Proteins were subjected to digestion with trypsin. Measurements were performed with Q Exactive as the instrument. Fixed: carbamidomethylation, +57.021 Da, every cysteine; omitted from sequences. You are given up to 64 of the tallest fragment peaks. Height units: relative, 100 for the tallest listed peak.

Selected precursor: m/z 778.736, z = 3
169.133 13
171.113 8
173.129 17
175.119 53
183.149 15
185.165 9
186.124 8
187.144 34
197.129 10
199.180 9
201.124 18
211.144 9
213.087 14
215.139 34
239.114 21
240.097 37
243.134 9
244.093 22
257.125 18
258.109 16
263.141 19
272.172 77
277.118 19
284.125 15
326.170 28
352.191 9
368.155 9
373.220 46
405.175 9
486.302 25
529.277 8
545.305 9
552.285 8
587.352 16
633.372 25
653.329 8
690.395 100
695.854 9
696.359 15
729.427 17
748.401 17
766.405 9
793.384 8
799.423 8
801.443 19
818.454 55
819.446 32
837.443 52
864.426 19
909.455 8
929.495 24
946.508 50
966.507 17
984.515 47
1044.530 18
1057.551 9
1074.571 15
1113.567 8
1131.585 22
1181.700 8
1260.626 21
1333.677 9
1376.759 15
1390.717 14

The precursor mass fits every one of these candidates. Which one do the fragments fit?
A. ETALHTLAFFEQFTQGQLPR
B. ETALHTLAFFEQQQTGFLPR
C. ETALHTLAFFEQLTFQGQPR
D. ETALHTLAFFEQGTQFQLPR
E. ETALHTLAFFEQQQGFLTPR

(E)
The matched b and y ions number 11 for A, 13 for B, 11 for C, 11 for D and 15 for E.

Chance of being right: 0.99
Peak labels:
* 175.119 = y1
* 187.144 = int TL-CO
* 197.129 = int TL-H2O
* 213.087 = b2-H2O
* 215.139 = int TL
* 239.114 = int HT
* 240.097 = int EQ-H2O
* 257.125 = int QQ
* 258.109 = int EQ
* 272.172 = y2
* 277.118 = int FE
* 284.125 = b3-H2O
* 373.220 = y3
* 405.175 = int FEQ
* 486.302 = y4
* 529.277 = y9-NH3^2
* 633.372 = y5
* 653.329 = b6
* 690.395 = y6
* 748.401 = b7-H2O
* 766.405 = b7
* 818.454 = y7
* 837.443 = b8
* 946.508 = y8
* 966.507 = b9-H2O
* 984.515 = b9
* 1057.551 = y9-NH3
* 1074.571 = y9
* 1113.567 = b10-H2O
* 1131.585 = b10
* 1260.626 = b11